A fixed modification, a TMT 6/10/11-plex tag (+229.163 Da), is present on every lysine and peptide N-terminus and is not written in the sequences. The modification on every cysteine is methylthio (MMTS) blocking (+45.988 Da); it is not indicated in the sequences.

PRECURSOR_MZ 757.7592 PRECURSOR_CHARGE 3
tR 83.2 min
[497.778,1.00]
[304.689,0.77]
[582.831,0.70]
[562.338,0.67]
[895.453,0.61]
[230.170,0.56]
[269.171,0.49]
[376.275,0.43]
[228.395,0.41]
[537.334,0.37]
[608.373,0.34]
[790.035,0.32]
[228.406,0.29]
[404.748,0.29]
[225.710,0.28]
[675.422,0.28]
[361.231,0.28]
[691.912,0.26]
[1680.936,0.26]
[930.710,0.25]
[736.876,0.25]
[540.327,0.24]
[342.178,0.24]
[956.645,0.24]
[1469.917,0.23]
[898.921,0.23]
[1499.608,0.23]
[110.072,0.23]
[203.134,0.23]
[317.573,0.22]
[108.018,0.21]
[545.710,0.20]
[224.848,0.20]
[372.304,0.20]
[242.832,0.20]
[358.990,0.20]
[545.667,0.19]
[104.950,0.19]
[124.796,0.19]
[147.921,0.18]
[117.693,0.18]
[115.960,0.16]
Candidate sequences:
  VAHALSEGLGVIACIGEK [0.99]
Mass error: +1.1 ppm
Explained intensity: 52%
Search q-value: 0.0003
Protein match: Triosephosphate isomerase (TPI1, P00939)
Species: Oryctolagus cuniculus
Neutral mass: 2270.256 Da
Peak annotations: 376.28 [y1], 562.34 [y3], 675.42 [y4], 895.45 [y6], 537.33 [b3], 269.17 [b3 2+], 608.37 [b4], 304.69 [b4 2+], 361.23 [b5 2+], 404.75 [b6 2+], 497.78 [b8 2+], 582.83 [b10 2+], 110.07 [imm(H)], 230.17 [cleaved tag]

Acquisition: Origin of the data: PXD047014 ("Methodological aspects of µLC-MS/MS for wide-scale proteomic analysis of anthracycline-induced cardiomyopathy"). Material from Oryctolagus cuniculus was analysed. Recorded for this sample: strain: New Zealand White; material: left ventricular myocardium; tmt channels: daunorubicin-treated and saline control, 3 animals each. Enzyme used for proteolysis: trypsin. How were the spectra acquired? On Q Exactive, using HCD.